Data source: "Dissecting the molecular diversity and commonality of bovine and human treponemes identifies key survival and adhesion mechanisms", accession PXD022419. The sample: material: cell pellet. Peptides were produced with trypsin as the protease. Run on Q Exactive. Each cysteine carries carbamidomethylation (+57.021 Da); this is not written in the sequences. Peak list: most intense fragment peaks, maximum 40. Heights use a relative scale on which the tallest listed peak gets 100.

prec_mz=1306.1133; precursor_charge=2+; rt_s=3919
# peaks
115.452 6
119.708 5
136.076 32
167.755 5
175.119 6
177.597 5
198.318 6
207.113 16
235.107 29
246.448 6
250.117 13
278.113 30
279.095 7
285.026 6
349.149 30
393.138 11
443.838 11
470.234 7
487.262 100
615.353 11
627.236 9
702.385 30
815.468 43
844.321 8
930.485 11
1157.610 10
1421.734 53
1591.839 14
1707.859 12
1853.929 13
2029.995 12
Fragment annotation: 175.119: y1, 487.262: y5, 615.353: y6, 702.385: y7, 815.468: y8, 930.485: y9, 1157.610: y11, 1421.734: y13, 1591.839: y15, 1853.929: y17, 235.107: b2, 349.149: b3, 627.236: b5, 470.234: y5-NH3, 207.113: a2, 250.117: YN-CO internal, 278.113: YN internal, 279.095: YD internal, 393.138: NYD internal, 136.076: immonium Y
Top candidate: AYNYDMFDGITYNIDISKPAGSR
Posterior probability: 99%
PTMs: none | Precursor error: +2.3 ppm | Explained intensity: 85% | Cleavages seen: 13 of 22 | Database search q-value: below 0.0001 | From protein: 5'-nucleotidase, C-terminal domain protein (Modular protein) (FUT82_02800, A0A0B7GW18) | Location: 485-507 | Observed mass: 2610.212 Da